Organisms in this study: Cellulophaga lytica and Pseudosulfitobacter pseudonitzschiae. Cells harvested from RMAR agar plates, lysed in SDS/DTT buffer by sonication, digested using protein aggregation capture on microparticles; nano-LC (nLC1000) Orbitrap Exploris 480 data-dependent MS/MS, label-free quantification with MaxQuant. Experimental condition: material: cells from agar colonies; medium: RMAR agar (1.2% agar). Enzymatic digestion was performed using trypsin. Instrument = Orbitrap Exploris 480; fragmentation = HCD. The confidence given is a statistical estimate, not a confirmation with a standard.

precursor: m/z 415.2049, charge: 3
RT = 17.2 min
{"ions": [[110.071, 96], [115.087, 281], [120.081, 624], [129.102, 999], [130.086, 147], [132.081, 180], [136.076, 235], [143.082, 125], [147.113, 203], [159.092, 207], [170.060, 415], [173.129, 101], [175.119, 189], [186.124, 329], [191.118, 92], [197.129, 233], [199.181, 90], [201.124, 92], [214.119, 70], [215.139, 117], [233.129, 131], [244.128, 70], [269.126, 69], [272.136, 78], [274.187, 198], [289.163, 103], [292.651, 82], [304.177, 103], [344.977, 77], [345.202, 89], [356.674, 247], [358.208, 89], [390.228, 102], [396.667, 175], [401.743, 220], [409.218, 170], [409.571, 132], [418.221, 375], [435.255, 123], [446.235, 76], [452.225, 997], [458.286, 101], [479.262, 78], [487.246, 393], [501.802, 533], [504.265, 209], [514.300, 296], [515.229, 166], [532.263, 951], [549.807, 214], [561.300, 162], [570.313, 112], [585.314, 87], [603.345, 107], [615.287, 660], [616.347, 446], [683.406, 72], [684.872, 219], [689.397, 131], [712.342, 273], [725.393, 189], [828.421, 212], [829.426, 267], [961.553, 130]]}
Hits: {"RFNNPYYNR": "firm, 99%"}
Molecular formula: C56H78N18O15
Calculated monoisotopic mass: 1242.5894 Da
Precursor mass error: +2.8 ppm
Bonds covered: 7 of 8
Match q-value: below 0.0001
Protein match: Prolyl-tRNA synthetase (Celly_2306, F0RGD5)
Precursor neutral mass: 1242.593 Da
Fragment assignments: 175.12 -> y1, 289.16 -> y2, 452.23 -> y3, 615.29 -> y4, 712.34 -> y5, 356.67 -> y5 2+, 304.18 -> b2, 418.22 -> b3, 532.26 -> b4, 272.14 -> y2-NH3, 390.23 -> a3, 504.27 -> a4, 120.08 -> Imm-F, 136.08 -> Imm-Y